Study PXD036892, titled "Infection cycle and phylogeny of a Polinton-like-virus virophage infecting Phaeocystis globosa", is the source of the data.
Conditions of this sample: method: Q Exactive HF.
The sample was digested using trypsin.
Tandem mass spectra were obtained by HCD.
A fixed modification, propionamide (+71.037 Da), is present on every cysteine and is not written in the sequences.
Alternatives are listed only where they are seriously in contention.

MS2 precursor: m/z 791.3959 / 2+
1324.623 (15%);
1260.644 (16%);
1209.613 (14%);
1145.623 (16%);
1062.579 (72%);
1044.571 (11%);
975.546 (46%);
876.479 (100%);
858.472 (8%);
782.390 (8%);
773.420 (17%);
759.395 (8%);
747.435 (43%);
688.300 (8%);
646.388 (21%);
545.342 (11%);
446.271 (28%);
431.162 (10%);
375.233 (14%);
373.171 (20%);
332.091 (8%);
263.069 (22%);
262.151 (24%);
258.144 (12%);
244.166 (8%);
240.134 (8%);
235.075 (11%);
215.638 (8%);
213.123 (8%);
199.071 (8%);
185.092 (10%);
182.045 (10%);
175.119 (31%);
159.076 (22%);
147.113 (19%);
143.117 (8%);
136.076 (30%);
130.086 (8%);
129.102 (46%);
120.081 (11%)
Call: TGVDM[+15.9949]SVETTVALSR (0.99)
PTMs: oxidation on M5
Chemical formula: C64H112N18O26S
Monoisotopic mass: 1580.7716 Da
Precursor error: +3.6 ppm
Explained intensity: 70%
Bond coverage: 13 of 14
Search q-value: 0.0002
Protein: 4-hydroxy-tetrahydrodipicolinate synthase (PANT1444_LOCUS12513, A0A7S0ES80)
Residues: 189-203
Order not shown by the fragments: T1-G2
Annotation: 159.08 = b2; 175.12 = y1; 235.08 = M[+15.9949]S internal; 240.13 = b3-H2O; 258.14 = b3; 262.15 = y2; 263.07 = DM[+15.9949] internal; 373.17 = b4; 375.23 = y3; 446.27 = y4; 545.34 = y5; 646.39 = y6; 688.30 = b7-H2O; 747.44 = y7; 759.40 = precursor-CH4SO++; 782.39 = precursor-H2O++; 858.47 = y8-H2O; 876.48 = y8; 975.55 = y9; 1044.57 = y10-H2O; 1062.58 = y10; 1209.61 = y11; 1260.64 = y12-CH4SO